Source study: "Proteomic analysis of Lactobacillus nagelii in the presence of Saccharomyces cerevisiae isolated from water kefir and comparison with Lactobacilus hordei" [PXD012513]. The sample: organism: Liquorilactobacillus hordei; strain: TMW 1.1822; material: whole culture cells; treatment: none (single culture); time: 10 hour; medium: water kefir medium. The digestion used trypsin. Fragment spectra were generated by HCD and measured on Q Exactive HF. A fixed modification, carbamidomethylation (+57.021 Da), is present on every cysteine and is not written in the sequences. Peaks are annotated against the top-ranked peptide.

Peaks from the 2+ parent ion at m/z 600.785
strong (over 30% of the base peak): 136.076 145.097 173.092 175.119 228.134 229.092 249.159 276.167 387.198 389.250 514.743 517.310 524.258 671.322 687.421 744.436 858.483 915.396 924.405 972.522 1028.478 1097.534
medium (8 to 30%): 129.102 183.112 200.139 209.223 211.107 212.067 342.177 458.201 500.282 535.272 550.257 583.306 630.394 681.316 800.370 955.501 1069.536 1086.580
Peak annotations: 145.097 a2 | 173.092 b2 | 175.119 y1 | 387.198 y3 | 458.201 y7(2+) | 514.743 y8(2+) | 524.258 y4 | 550.257 y9(2+) | 671.322 y5 | 800.370 y6 | 915.396 y7 | 1028.478 y8
Match: TAIDEFHPDR [very strong, 99%]
Mods: none | Share of listed intensity explained: 35% | Species: Liquorilactobacillus hordei | Neutral mass: 1199.555 Da | Order taken from the database: P8-D9
Likely also present: INNNGGIQLTR/2 at m/z 600.33, with 228.134 b2 | 276.167 y2 | 342.177 b3 | 389.250 y3 | 517.310 y4 | 630.394 y5 | 744.436 y7 | 858.483 y8 | 972.522 y9